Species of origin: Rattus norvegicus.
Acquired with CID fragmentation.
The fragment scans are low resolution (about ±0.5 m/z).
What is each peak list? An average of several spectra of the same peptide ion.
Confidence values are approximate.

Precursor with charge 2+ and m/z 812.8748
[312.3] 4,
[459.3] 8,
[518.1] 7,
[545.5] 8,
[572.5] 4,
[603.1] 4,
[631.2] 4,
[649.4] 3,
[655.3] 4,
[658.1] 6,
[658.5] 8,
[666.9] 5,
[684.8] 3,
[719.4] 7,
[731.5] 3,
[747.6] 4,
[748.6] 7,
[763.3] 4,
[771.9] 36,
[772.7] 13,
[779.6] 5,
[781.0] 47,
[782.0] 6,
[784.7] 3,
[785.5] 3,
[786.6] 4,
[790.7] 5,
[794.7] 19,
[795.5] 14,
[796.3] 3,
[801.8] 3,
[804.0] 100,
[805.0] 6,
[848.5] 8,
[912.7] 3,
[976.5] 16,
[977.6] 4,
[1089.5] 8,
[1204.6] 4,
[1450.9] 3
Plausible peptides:
- EYQDIQEM(+15.99)IFHR (very strong)
PTMs: oxidation on M8
Formula: C71H105N19O23S
Monoisotopic mass: 1623.7351 Da
Explained intensity: 48%
Source protein: Amine oxidase [copper-containing] 3 (Aoc3, O08590)
Protein positions: 175-186
Residues the ladder does not order: H11-R12
Peak assignments: y2 = 312.3, y3 = 459.3, b4-H2O = 518.1, y8++ = 545.5, y4 = 572.5, b5-H2O = 631.2, b5 = 649.4, y10++ = 666.9, y5 = 719.4, y11++ = 748.6, prec-H2O++ = 804.0, y6 = 848.5, y7 = 976.5, y7 M+1 = 977.6, y8 = 1089.5, y9 = 1204.6